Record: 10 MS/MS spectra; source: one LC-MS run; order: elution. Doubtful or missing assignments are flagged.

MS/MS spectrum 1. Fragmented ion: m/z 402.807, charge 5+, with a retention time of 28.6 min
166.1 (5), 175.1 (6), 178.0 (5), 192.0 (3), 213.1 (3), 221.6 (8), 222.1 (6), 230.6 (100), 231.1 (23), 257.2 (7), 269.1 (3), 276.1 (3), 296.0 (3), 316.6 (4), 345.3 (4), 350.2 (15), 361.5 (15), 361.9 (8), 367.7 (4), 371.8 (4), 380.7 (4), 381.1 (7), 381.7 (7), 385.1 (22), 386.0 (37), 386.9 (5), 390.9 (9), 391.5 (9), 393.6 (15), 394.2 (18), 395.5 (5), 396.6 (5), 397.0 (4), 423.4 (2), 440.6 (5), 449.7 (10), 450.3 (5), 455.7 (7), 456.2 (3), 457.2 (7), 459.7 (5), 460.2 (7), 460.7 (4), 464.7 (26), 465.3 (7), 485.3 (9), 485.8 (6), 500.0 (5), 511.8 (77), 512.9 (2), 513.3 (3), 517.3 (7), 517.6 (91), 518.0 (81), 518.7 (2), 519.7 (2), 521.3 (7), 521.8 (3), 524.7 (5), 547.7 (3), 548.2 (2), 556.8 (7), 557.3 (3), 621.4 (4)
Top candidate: [TMTpro]-AHTQADLAEHGDERR
P(correct): 0.98
Not ruled out: none found
Ions assigned: 230.6 = y3²⁺, 517.6 = b12³⁺, 464.7 = b6²⁺, 385.1 = y6²⁺, 449.7 = y7²⁺, 485.3 = y8²⁺ or a2, 175.1 = y1, 513.3 = b2

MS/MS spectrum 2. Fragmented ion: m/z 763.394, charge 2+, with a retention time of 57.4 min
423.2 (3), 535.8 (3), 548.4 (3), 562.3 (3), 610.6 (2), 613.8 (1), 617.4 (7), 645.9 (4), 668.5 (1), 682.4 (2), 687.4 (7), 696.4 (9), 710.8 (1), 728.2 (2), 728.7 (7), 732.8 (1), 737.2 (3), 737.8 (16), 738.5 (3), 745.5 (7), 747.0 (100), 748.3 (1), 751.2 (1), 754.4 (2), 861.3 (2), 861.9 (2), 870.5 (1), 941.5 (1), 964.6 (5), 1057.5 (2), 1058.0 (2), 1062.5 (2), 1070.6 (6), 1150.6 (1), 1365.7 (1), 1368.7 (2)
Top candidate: none found

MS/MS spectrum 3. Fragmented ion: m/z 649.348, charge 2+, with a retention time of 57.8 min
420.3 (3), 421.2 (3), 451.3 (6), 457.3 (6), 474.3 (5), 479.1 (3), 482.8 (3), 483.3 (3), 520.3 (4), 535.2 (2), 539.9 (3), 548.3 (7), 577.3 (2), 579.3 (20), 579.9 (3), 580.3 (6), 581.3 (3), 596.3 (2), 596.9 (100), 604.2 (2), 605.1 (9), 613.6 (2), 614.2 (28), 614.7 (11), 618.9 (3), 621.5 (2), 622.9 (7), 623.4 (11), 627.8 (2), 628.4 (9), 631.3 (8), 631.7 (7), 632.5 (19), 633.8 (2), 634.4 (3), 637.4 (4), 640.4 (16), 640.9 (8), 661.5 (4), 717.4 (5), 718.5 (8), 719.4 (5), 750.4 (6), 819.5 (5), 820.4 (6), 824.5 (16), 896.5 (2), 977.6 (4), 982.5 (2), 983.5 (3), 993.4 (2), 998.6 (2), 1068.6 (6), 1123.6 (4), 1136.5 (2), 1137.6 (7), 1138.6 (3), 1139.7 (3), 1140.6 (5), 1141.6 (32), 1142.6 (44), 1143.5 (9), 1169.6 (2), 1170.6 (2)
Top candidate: [TMTpro]-GGEIYPMAR
P(correct): 0.70
Not ruled out: something else, 0.30
Ions assigned: 640.4 = p-H2O²⁺, 824.5 = b5, 548.3 = b3, 750.4 = y6, 457.3 = y4-NH3, 474.3 = y4, 637.4 = y5, 661.5 = b4, 1123.6 = b8, 520.3 = a3

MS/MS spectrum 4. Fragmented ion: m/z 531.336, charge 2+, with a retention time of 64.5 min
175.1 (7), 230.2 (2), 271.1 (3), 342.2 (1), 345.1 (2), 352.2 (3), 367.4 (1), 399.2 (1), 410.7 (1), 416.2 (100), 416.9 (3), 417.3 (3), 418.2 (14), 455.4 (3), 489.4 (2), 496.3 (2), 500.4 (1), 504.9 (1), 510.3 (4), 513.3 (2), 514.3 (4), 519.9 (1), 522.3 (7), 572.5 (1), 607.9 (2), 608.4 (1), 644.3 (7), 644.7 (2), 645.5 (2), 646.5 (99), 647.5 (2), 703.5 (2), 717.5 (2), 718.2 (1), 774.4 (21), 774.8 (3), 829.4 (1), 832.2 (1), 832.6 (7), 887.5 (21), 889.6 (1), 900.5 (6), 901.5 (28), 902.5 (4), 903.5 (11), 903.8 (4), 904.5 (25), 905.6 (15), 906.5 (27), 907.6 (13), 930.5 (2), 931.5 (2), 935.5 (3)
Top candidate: [TMTpro]-LIDGAIR
P(correct): 0.65
Not ruled out: something else, 0.35
Ions assigned: 416.2 = y4, 646.5 = b3, 774.4 = b5, 887.5 = b6, 418.2 = b1, 522.3 = p-H2O²⁺, 644.3 = y6, 175.1 = y1, 271.1 = y2-NH3, 703.5 = b4, 647.5 = b3 iso1

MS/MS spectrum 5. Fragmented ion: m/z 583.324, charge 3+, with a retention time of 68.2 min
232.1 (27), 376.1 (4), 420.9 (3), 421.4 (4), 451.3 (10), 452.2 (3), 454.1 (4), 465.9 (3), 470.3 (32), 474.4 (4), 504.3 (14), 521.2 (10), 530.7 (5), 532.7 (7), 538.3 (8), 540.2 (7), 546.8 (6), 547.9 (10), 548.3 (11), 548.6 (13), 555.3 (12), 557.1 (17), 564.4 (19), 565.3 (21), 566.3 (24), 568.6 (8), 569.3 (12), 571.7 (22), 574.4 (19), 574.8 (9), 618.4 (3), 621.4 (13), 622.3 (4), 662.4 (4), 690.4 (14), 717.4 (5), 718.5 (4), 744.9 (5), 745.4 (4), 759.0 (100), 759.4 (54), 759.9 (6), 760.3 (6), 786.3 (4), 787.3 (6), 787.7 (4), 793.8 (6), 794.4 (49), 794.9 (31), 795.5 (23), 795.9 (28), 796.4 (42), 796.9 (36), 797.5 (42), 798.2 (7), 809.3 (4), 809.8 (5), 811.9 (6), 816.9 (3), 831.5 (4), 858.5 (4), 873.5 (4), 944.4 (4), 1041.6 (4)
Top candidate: [TMTpro]-AQWPALRPYEGR
P(correct): 0.75
Not ruled out: something else, 0.25
Ions assigned: 759.0 = b10²⁺, 232.1 = y2, 564.4 = b7²⁺, 690.4 = b3, 504.3 = b2, 621.4 = y5, 555.3 = b7-H2O²⁺, 662.4 = a3, 622.3 = y5 iso1, 858.5 = b5, 376.1 = b1

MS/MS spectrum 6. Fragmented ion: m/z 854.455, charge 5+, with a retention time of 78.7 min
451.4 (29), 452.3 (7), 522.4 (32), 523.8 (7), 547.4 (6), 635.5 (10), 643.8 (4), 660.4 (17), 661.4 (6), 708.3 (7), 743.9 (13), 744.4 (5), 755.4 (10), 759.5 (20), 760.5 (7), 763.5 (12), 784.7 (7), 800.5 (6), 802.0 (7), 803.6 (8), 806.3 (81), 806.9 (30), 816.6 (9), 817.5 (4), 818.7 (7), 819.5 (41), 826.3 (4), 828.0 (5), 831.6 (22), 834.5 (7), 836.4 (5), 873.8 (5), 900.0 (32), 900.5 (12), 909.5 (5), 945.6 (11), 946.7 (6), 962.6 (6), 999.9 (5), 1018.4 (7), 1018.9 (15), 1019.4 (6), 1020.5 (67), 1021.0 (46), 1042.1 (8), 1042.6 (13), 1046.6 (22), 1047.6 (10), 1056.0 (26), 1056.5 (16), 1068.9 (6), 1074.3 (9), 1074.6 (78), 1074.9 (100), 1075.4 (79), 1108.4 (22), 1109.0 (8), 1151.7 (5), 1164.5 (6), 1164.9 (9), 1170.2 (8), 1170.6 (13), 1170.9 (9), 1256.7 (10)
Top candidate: no reliable match

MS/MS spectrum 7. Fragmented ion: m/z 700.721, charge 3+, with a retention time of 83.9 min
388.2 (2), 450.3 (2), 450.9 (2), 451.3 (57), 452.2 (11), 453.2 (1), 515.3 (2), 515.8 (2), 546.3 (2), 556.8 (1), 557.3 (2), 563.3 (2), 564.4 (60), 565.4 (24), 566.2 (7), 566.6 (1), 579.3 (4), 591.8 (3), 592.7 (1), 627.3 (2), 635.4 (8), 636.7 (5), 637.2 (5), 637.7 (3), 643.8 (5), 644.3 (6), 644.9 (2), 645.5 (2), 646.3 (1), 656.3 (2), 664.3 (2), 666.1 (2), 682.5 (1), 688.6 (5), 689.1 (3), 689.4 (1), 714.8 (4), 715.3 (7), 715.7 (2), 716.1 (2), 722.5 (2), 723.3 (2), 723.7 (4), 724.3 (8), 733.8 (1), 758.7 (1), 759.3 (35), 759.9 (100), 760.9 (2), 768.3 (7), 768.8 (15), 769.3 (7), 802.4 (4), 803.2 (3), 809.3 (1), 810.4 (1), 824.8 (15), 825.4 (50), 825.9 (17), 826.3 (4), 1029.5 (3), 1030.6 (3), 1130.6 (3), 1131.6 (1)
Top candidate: unassigned

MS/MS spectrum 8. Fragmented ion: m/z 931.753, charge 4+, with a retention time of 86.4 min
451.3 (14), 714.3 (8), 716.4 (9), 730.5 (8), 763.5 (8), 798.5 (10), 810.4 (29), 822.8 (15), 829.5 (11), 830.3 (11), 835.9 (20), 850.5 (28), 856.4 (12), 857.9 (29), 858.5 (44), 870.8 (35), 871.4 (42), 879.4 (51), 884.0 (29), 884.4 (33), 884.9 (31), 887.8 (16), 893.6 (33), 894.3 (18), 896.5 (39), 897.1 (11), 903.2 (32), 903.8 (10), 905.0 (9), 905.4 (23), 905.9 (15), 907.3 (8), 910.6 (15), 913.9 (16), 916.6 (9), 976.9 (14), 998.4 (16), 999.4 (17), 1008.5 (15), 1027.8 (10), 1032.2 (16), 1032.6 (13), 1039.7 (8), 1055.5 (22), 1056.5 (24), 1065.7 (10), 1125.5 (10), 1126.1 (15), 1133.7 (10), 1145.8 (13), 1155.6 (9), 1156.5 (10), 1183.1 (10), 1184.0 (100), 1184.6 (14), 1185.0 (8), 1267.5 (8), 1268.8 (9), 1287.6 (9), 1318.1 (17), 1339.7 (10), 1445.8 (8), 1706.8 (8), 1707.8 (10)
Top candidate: no confident match

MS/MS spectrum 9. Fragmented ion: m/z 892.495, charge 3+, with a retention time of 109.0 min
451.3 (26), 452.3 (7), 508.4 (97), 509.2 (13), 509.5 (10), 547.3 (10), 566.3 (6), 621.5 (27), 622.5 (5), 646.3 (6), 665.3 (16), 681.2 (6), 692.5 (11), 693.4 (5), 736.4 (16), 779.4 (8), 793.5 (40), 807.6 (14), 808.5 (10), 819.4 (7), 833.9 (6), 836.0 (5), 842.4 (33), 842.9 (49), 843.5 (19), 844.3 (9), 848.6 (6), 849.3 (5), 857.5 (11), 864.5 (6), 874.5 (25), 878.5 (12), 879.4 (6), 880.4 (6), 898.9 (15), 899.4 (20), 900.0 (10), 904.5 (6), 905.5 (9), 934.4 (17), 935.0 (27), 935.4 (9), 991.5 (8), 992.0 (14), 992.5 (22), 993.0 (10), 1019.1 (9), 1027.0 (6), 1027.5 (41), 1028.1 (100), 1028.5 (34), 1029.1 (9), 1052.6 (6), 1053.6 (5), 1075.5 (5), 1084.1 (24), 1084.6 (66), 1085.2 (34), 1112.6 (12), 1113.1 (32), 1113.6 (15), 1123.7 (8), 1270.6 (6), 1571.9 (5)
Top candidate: unknown

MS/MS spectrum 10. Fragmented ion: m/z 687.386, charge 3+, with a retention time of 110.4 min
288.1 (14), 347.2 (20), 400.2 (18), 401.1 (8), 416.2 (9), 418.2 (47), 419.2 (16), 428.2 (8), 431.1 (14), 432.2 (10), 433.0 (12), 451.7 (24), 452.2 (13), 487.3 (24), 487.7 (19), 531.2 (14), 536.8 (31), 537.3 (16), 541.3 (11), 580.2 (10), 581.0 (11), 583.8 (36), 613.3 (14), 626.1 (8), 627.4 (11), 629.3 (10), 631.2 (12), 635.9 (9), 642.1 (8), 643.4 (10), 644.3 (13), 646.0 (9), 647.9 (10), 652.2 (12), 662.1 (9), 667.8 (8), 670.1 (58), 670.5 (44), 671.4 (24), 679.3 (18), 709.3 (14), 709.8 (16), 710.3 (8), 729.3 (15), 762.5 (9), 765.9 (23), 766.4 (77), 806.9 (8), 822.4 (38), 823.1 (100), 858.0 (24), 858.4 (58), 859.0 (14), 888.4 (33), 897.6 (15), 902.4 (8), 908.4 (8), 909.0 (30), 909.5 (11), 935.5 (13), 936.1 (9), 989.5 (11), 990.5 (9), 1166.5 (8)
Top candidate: no peptide assigned

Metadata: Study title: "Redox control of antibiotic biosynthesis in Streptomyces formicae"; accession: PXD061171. This sample is of Streptomyces formicae origin. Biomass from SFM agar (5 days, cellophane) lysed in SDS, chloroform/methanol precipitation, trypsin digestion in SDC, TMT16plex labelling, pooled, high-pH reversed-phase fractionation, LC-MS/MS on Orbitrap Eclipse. Recorded for this sample: material: whole-cell biomass; medium: SFM agar; time: 5 days growth. The enzyme used for digestion was trypsin. Acquired on Orbitrap Eclipse with CID. Expect fragment mass errors of up to 0.5 m/z.